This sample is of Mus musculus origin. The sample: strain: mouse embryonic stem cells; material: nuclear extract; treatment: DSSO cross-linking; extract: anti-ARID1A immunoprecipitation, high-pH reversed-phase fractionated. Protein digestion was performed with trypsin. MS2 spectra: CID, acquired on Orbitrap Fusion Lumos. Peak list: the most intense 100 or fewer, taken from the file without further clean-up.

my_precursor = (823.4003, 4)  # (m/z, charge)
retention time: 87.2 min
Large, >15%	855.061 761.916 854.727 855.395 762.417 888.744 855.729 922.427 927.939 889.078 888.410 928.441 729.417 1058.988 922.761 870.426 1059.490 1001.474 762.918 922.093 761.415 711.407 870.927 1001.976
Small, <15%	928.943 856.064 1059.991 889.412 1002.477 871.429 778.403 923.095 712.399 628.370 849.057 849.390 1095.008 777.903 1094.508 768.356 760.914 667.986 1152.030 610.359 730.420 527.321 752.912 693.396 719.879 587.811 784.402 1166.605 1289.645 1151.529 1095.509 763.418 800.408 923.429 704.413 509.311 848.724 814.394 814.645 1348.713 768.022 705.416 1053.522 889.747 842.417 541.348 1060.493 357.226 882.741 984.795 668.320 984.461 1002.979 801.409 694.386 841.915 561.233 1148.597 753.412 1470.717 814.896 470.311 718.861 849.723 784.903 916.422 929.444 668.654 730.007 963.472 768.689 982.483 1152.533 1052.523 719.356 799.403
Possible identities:
  LNLSVTTPYNADFDGDEMNLHLPQSLETR, 99%
Chemical formula: C142H220N38O50S; Mass error: +4.8 ppm; Explained intensity: 68%; Cleavages seen: 12 of 28; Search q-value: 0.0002; Protein match: DNA-directed RNA polymerase II subunit RPB1 (Polr2a, P08775); Residues: 484-512; Taxon: Mus musculus; Measured neutral mass: 3289.572 Da; Residues whose order the peaks leave open: L1-V5, P8-Y9, M18-R29
Interpreted peaks:
- y22+++ iso1, 855.061
- y22+++, 854.727
- y22+++ iso2, 855.395
- y23+++ iso1, 888.744
- y22+++ iso3, 855.729
- y24+++ iso1, 922.427
- y16++, 927.939
- y23+++ iso2, 889.078
- y23+++, 888.410
- y16++ iso1, 928.441
- b7, 729.417
- y18++, 1058.988
- y24+++ iso2, 922.761
- y15++, 870.426
- y18++ iso1, 1059.490
- y17++, 1001.474
- y24+++, 922.093
- b7-H2O, 711.407
- y15++ iso1, 870.927
- y17++ iso1, 1001.976
- y16++ iso2, 928.943
- y18++ iso2, 1059.991
- y23+++ iso3, 889.412
- y17++ iso2, 1002.477
- y15++ iso2, 871.429
- y24+++ iso3, 923.095
- b6, 628.370
- y19++ iso1, 1095.008
- y19++, 1094.508
- y20+++ iso1, 768.356
- y17+++, 667.986
- y20++ iso1, 1152.030
- b6-H2O, 610.359
- b7 iso1, 730.420
- b5, 527.321
- y12++, 719.879
- y13++, 784.402
- b12, 1289.645
- y20++, 1151.529
- y19++ iso2, 1095.509
- b5-H2O, 509.311
- y20+++, 768.022
- y14++ iso1, 842.417
- y18++ iso3, 1060.493
- y17+++ iso1, 668.320
- y17++ iso3, 1002.979
- y14++, 841.915
- internal-PYNAD, 561.233
- y13++ iso1, 784.903
- y16++ iso3, 929.444
- y17+++ iso2, 668.654
- y19+++, 730.007
- y20+++ iso2, 768.689
- y20++ iso2, 1152.533